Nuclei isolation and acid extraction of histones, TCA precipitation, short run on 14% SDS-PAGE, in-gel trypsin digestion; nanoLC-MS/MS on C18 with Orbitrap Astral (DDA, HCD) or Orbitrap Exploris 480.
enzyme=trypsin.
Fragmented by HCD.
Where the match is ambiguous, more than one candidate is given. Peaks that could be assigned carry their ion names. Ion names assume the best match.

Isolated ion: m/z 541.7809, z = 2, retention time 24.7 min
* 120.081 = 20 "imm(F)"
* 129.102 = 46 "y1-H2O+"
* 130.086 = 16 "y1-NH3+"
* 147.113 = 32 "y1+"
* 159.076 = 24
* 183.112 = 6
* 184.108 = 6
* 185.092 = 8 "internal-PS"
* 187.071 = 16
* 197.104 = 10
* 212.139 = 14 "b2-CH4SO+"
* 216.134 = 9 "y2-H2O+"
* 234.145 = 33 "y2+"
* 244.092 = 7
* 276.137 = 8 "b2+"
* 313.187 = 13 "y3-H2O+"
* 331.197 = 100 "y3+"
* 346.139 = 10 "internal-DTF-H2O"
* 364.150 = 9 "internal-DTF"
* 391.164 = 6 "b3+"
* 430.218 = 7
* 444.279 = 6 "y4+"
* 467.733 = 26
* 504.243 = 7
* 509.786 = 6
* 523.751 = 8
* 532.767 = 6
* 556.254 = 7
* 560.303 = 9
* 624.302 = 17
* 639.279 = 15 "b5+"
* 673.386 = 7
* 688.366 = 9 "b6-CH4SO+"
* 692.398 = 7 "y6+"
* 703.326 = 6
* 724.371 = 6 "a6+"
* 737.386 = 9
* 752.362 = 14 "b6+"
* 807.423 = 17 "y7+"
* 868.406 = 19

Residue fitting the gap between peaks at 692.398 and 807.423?
The spacing of 115.025 matches aspartate (D), whose residue mass is 115.027.

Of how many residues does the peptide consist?
It contains 9 residues.

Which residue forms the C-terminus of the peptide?
Lysine (K)

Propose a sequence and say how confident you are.
1) M(ox)KDTFIPSK (99%)

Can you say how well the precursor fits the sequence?
Expected m/z 541.7812; deviation -0.5 ppm.

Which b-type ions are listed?
b2, b3, b5 and b6.

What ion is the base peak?
m/z 331.197 is assigned as y3+, that is, the last 3 residues (PSK), charge 1+.